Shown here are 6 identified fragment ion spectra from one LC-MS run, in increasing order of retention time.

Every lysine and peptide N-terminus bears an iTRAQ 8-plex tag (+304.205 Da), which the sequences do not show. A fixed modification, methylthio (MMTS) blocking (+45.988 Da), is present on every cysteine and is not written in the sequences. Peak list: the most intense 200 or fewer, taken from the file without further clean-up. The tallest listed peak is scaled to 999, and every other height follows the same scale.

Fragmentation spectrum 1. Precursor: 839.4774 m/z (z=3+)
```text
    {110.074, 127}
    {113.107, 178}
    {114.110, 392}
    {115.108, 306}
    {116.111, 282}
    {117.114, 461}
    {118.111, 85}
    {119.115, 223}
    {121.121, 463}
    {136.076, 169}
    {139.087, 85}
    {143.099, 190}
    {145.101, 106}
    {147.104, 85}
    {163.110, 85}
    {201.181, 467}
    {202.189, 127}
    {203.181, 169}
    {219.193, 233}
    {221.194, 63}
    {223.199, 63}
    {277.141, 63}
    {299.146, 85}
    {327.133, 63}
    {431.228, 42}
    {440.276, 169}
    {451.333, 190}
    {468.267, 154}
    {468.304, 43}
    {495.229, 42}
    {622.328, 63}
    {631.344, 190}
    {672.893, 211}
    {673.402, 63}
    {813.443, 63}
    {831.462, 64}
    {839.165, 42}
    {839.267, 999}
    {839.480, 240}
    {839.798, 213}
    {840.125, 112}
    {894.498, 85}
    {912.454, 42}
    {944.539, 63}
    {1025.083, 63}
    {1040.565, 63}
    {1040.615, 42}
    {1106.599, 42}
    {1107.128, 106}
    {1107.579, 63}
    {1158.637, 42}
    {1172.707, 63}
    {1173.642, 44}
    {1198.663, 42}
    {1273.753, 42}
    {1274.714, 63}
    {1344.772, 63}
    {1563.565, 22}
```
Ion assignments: 1273.75 y8, 1344.77 y9, 672.89 y9^2, 1025.08 y15^2, 631.34 b2, 831.46 b4, 944.54 b5, 813.44 b4-H2O, 440.28 a1, 839.48 prec^3, 110.07 imm H, 136.08 imm Y, 113.11 reporter ion, 114.11 reporter ion, 115.11 reporter ion, 116.11 reporter ion, 117.11 reporter ion, 118.11 reporter ion, 119.12 reporter ion, 121.12 reporter ion
Likeliest peptide: YYVTIIDAPGHRDFIK [good, 90%]

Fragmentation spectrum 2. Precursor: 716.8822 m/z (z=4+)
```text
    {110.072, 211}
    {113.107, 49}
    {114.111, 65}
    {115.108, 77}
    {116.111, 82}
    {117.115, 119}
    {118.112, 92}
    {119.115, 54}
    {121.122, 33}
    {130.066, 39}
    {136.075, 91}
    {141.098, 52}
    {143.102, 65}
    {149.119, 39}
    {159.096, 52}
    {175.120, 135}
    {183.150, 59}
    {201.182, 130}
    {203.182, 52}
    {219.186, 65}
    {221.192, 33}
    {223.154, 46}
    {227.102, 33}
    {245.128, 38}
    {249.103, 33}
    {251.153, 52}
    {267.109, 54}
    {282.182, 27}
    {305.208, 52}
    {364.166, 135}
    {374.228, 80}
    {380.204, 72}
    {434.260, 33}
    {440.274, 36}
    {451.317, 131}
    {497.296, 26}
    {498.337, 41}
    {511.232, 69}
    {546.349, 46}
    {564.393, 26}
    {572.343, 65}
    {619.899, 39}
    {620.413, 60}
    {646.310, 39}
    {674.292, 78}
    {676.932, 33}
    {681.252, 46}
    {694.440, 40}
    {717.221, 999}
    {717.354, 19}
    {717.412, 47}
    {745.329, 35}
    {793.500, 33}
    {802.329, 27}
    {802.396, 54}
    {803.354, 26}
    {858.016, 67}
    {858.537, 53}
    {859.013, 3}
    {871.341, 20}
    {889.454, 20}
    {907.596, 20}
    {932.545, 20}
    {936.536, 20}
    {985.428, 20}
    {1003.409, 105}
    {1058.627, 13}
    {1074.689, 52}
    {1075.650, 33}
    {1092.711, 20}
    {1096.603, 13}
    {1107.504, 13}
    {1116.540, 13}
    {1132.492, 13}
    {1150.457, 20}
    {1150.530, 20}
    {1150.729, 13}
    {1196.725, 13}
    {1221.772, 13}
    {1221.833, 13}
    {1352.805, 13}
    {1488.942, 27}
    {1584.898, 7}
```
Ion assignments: 175.12 y1, 498.34 y4, 546.35 y10^2, 619.90 y11^2, 1488.94 y13, 858.02 y15^2, 572.34 y15^3, 511.23 b2, 674.29 b3, 745.33 b4, 1003.41 b7, 694.44 y6-NH3, 793.50 y7-NH3, 1074.69 y10-NH3, 1221.77 y11-NH3, 985.43 b7-H2O, 1132.49 b8-H2O, 646.31 a3, 282.18 internal PAL, 110.07 imm H, 136.08 imm Y, 113.11 reporter ion, 114.11 reporter ion, 115.11 reporter ion, 116.11 reporter ion, 117.12 reporter ion, 118.11 reporter ion, 119.12 reporter ion, 121.12 reporter ion
Likeliest peptide: CGYAGSNFPEHIFPALVGRPIIR [good, 90%]

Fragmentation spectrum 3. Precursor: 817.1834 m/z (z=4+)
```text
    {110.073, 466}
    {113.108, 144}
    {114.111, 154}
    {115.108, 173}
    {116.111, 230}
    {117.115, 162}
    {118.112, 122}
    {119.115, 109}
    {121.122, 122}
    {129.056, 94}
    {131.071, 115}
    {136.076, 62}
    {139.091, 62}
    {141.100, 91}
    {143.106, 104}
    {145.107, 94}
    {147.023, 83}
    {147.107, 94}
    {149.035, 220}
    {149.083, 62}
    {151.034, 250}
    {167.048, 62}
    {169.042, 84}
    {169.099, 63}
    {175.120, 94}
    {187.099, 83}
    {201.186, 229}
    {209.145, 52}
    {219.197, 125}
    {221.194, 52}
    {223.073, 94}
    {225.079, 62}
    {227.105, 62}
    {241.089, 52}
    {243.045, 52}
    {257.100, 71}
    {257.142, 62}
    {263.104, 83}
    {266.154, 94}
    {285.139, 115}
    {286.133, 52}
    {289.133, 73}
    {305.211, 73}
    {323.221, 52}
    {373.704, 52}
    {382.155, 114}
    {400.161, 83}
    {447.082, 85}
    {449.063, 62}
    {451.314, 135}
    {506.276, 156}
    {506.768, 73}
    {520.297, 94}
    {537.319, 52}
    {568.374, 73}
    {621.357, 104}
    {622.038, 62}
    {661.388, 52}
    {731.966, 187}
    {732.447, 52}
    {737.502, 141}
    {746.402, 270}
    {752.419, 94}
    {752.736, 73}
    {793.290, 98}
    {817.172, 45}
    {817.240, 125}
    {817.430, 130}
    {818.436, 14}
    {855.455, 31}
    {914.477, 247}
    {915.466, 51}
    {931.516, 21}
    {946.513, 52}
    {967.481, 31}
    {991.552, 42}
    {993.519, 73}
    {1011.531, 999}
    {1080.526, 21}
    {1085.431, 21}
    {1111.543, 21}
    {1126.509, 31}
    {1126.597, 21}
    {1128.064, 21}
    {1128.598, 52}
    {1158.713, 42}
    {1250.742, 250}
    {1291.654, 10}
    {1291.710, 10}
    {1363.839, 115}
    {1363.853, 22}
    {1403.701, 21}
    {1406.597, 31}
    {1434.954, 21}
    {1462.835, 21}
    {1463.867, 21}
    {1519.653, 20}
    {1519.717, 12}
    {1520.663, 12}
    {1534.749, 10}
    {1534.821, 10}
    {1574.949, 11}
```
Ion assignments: 175.12 y1, 520.30 y4, 746.40 y6, 373.70 y6^2, 914.48 y8, 1011.53 y9, 506.28 y9^2, 1519.72 y13, 737.50 b1, 568.37 b5^2, 1250.74 b6, 1363.84 b7, 731.97 b8^2, 621.36 b11^3, 752.42 b14^3, 289.13 y2-NH3, 993.52 y9-H2O, 266.15 internal PPA, 110.07 imm H, 113.11 reporter ion, 114.11 reporter ion, 115.11 reporter ion, 116.11 reporter ion, 117.12 reporter ion, 118.11 reporter ion, 119.12 reporter ion, 121.12 reporter ion
Likeliest peptide: KLGIDDLVHFDFMDPPAPETLMR [firm, 99%]

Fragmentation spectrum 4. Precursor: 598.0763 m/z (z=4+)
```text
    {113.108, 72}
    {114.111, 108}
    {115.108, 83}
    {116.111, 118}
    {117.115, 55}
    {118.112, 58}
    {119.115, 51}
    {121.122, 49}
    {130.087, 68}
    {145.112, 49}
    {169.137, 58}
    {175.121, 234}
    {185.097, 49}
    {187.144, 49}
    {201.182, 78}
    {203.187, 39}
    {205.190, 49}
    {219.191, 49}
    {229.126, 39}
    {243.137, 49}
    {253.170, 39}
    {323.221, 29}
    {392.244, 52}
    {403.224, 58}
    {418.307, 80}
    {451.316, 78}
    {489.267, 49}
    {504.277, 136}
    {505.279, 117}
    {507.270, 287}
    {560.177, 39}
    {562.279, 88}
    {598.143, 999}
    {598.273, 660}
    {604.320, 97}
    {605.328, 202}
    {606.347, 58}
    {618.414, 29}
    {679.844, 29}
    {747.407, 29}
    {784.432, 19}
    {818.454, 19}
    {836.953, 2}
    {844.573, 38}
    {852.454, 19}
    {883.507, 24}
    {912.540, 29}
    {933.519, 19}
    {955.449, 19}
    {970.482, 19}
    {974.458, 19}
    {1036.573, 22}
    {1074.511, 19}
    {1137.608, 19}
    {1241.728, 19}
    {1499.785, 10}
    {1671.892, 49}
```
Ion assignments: 175.12 y1, 403.22 y3, 504.28 y4, 605.33 y5, 836.95 y14^2, 392.24 b1, 507.27 b2, 604.32 b3, 1671.89 b12, 933.52 y16-NH3^2, 489.27 b2-H2O, 113.11 reporter ion, 114.11 reporter ion, 115.11 reporter ion, 116.11 reporter ion, 117.12 reporter ion, 118.11 reporter ion, 119.12 reporter ion, 121.12 reporter ion
Likeliest peptide: SDPIQEIRDLAEITTLDR [good, 90%]

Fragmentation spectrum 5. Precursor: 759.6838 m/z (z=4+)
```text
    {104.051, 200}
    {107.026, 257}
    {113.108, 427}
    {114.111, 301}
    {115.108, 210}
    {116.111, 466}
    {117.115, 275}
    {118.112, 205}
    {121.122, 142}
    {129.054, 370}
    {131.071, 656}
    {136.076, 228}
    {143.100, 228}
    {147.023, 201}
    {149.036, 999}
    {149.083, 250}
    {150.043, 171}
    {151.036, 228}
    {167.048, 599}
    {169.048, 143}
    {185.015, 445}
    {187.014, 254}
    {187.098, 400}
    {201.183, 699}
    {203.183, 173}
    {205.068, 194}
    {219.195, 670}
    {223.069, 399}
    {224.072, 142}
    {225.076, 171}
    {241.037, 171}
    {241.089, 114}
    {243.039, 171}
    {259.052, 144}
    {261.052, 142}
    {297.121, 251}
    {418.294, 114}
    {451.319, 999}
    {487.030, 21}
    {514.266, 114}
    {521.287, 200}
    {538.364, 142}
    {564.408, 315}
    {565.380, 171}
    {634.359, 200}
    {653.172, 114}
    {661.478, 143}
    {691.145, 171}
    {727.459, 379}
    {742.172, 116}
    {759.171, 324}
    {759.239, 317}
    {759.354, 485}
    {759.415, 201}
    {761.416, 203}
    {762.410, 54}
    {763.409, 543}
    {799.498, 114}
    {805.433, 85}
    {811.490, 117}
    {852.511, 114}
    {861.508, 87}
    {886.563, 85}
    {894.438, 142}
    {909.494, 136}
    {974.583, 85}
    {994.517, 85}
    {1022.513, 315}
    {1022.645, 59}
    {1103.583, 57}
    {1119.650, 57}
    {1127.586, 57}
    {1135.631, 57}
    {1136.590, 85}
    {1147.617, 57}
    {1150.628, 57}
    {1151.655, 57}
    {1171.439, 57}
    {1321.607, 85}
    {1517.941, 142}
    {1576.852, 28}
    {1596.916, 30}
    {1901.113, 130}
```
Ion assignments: 451.32 y1, 564.41 y2, 727.46 y3, 1901.11 y11, 521.29 b2, 634.36 b3, 763.41 b4, 894.44 b5, 1022.51 b6, 1151.66 y7-H2O, 994.52 a6, 104.05 imm M, 136.08 imm Y, 113.11 reporter ion, 114.11 reporter ion, 115.11 reporter ion, 116.11 reporter ion, 117.12 reporter ion, 118.11 reporter ion, 121.12 reporter ion
Likeliest peptide: TDLEMQIEGLKEELAYLK [firm, 99%]

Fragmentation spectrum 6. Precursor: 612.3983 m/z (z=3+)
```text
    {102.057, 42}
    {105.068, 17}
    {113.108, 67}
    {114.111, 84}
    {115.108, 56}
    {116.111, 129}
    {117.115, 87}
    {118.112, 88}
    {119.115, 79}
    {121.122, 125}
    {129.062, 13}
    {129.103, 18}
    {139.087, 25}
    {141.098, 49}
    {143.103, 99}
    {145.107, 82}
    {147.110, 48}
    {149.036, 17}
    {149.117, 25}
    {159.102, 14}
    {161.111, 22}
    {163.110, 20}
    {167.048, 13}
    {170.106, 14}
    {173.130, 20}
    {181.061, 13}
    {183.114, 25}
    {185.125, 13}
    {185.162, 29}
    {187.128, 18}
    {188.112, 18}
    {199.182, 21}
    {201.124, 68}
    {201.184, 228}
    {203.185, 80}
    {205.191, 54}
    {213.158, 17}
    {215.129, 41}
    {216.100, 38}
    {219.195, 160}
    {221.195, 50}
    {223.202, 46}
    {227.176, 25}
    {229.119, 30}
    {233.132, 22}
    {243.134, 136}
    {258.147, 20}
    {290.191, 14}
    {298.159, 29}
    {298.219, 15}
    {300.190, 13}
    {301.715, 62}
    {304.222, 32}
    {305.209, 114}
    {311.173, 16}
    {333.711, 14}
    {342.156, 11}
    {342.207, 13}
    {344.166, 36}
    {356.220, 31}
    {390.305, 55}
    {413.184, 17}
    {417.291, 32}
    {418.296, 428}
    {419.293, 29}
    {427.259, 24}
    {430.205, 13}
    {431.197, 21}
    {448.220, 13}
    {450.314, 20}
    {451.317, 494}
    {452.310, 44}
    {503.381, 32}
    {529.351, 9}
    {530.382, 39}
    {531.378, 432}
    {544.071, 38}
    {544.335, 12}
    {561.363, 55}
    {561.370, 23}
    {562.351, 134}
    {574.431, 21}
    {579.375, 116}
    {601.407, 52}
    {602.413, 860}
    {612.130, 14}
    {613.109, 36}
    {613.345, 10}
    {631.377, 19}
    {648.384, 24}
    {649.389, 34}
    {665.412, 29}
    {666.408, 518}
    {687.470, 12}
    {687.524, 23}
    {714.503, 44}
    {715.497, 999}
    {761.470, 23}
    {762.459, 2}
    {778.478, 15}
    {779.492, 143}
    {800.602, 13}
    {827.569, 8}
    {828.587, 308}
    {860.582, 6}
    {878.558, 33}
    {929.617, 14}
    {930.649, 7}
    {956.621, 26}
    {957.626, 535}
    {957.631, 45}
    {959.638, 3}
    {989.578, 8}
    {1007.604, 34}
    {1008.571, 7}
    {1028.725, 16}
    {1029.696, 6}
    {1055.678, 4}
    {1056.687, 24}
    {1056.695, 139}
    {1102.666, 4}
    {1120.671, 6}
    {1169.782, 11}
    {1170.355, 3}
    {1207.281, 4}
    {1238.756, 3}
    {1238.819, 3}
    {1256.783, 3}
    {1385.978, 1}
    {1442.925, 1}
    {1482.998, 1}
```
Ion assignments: 451.32 y1, 579.38 y2, 290.19 y2^2, 666.41 y3, 333.71 y3^2, 779.49 y4, 878.56 y5, 1007.60 y6, 1120.67 y7, 418.30 b1, 531.38 b2, 602.41 b3, 715.50 b4, 828.59 b5, 957.63 b6, 1056.70 b7, 1169.78 b8, 561.36 y2-H2O, 562.35 y2-NH3, 649.39 y3-NH3, 761.47 y4-H2O, 762.46 y4-NH3, 989.58 y6-H2O, 1102.67 y7-H2O, 390.31 a1, 503.38 a2, 574.43 a3, 183.11 internal LS-H2O, 199.18 internal LL-CO, 201.12 internal LS, 213.16 internal VL, 227.18 internal LL, 229.12 internal EV, 243.13 internal LE, 300.19 internal VLS, 356.22 internal LLE, 113.11 reporter ion, 114.11 reporter ion, 115.11 reporter ion, 116.11 reporter ion, 117.12 reporter ion, 118.11 reporter ion, 119.12 reporter ion, 121.12 reporter ion
Likeliest peptide: LIALLEVLSQK [firm, 99%]

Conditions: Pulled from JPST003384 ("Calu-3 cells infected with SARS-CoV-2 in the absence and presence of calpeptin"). The sample derives from Homo sapiens. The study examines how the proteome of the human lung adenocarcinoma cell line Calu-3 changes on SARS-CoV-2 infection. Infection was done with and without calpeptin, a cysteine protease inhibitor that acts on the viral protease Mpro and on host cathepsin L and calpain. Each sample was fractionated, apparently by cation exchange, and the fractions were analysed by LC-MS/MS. Sample details: strain: Calu-3; material: cells. Protein cleavage by trypsin. MS instrument: TripleTOF 5600.